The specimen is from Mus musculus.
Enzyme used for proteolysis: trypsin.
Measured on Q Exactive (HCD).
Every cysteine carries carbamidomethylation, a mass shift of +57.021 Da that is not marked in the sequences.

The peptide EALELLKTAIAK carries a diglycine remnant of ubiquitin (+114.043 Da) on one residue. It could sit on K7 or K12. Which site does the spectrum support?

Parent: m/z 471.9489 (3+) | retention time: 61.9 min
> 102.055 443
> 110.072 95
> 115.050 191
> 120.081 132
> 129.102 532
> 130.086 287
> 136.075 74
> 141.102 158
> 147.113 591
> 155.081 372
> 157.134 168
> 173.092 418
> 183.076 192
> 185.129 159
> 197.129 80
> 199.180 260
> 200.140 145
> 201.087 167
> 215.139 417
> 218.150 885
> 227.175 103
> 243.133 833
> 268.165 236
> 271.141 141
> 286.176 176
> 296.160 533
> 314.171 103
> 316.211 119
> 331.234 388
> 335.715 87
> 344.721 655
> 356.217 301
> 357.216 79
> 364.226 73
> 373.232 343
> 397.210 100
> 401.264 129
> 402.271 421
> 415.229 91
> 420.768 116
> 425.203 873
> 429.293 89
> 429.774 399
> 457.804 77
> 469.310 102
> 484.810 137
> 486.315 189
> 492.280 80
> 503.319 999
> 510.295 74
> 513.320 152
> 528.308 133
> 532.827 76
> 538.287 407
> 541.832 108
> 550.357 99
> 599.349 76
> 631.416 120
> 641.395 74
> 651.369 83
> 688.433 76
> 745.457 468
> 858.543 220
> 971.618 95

Modification at K7 explains y1 at 147.113, y2 at 218.150 and y5 at 503.319; modification at K12 does not. EALELLK[+114.0429]TAIAK, modified at K7.

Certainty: very strong, 99%
Peaks accounted for:
y5 503.319
y2 218.150
b4-H2O 425.203
internal LE 243.133
y1 147.113
b3-H2O 296.160
y1-H2O 129.102
y6 745.457
a1 102.055
y4 402.271
a2 173.092
internal LE-CO 215.139
b5-H2O 538.287
y7²⁺ 429.774
y3 331.234
y6²⁺ 373.232
internal LEL 356.217
y1-NH3 130.086
internal LL-CO 199.180
y7 858.543
b2-H2O 183.076
y8²⁺ 486.315
a3 286.176
internal AL-CO 157.134
b2 201.087
internal AL 185.129
y2-H2O 200.140
y7-H2O²⁺ 420.768
y9-H2O²⁺ 541.832
b3 314.171
internal LL 227.175
internal LLK[+114.0429] 469.310
y8 971.618
internal K[+114.0429]TA 415.229
b6-H2O 651.369
y6-H2O²⁺ 364.226